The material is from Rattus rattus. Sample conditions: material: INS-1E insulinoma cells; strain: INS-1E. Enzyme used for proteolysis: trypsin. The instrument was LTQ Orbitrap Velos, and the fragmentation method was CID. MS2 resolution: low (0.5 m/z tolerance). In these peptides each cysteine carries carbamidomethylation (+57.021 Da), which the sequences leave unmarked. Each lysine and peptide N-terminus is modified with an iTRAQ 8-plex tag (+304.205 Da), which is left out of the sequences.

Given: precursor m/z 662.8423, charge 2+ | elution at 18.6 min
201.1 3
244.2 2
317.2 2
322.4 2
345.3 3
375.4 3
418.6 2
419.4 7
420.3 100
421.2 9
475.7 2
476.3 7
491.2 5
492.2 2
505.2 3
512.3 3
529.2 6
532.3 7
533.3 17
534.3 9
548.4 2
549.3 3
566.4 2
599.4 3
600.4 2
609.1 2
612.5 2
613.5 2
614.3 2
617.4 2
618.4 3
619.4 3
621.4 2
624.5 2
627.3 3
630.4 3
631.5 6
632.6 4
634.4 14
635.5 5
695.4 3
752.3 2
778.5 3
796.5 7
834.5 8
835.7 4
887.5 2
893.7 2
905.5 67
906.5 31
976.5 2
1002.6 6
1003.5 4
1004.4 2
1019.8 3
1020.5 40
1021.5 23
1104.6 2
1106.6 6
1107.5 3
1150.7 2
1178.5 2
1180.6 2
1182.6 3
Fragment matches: 529.2 [y4] | 630.4 [y5 +T] | 834.5 [y7 +GF] | 905.5 [y8 +A] | 420.3 [b1 +N[+0.9840]] | 491.2 [b2 +A] | 548.4 [b3 +G] | 695.4 [b4 +F] | 796.5 [b5 +T] | 1150.7 [b8 +PQE] | 512.3 [y4-17] | 612.5 [y5-18] | 887.5 [y8-18] | 778.5 [b5-18] | 421.2 [b1 13C] | 492.2 [b2 13C] | 835.7 [y7 13C] | 906.5 [y8 13C]
Likeliest peptide: N[+0.9840]AGFTPQER - almost certain, 99%
Modified residues: deamidation on N1
Protein match: DNA repair nuclease/redox regulator APEX1 (Apex1, P43138)
Order not shown by the fragments: P6-E8